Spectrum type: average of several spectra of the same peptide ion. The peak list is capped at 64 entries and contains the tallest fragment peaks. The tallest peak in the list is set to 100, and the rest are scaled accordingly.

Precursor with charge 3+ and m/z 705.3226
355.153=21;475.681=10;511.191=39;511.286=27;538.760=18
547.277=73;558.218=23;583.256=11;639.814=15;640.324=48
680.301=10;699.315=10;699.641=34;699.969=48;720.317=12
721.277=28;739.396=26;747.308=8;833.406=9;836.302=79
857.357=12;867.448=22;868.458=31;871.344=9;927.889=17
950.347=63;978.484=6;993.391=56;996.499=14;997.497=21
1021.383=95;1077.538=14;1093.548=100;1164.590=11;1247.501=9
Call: DRGDNYDNAPEQVEHINK
Estimated probability: 0.99
Other possibilities: nothing close
PTMs: none; Theoretical neutral mass: 2112.9461 Da; Order not fixed by the main ion series: D1-N5, H15-K18
Peak labels:
y4 511.286
y5 640.324
y6 739.396
y7 867.448
y8 996.499
y9 1093.548
y9 2+ 547.277
y10 1164.590
y11 2+ 639.814
b5 558.218
b6 721.277
b7 836.302
b8 950.347
b8 2+ 475.681
b9 1021.383
b9 2+ 511.191
y8-H2O 978.484
y9-NH3 2+ 538.760
a9 993.391
precursor-H2O 3+ 699.315
precursor-NH3 3+ 699.641
int. PEQ 355.153
int. PEQVE 583.256
int. PEQVEH 720.317
precursor-NH3 3+ M+1 699.969

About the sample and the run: Sample origin: Zea mays. Fragmentation type: CID.